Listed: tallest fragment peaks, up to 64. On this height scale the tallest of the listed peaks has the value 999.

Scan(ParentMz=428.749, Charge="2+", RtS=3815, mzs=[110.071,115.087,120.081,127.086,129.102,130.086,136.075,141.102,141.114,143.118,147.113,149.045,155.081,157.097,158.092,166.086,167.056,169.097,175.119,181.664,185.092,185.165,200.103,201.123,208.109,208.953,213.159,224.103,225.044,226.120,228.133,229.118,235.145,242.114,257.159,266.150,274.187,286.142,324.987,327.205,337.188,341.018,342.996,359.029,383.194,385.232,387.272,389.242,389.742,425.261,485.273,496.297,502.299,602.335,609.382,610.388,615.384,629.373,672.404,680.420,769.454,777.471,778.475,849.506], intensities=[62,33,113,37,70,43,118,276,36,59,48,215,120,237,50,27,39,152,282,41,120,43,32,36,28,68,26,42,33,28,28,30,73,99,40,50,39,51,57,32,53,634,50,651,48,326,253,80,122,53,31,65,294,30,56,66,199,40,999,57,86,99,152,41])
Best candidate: SPGLDLVR
Confidence in the match: 0.99
Modified residues: none | Elemental formula: C37H65N11O12 | Calculated mass: 855.4814 Da | Share of listed intensity explained: 47% | Cleavages seen: 7 of 7 | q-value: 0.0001 | Species: Mycobacterium tuberculosis | Precursor neutral mass: 855.483 Da | Order not shown by the fragments: none
Marked peaks: 127.086 [int PG-CO]; 155.081 [int PG]; 157.097 [a2]; 158.092 [y1-NH3]; 175.119 [y1]; 185.092 [b2]; 185.165 [int LV-CO]; 201.123 [int LD-CO]; 213.159 [int LV]; 224.103 [b3-H2O]; 229.118 [int LD]; 242.114 [b3]; 257.159 [y2-NH3]; 274.187 [y2]; 286.142 [int GLD]; 337.188 [b4-H2O]; 383.194 [int PGLD]; 385.232 [y7^2]; 387.272 [y3]; 485.273 [y4-NH3]; 502.299 [y4]; 615.384 [y5]; 672.404 [y6]; 769.454 [y7]

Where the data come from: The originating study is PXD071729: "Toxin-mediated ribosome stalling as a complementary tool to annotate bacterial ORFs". This sample is of Mycobacterium tuberculosis H37Rv origin. Proteolysis: trypsin. Mass spectrometer: Orbitrap Eclipse.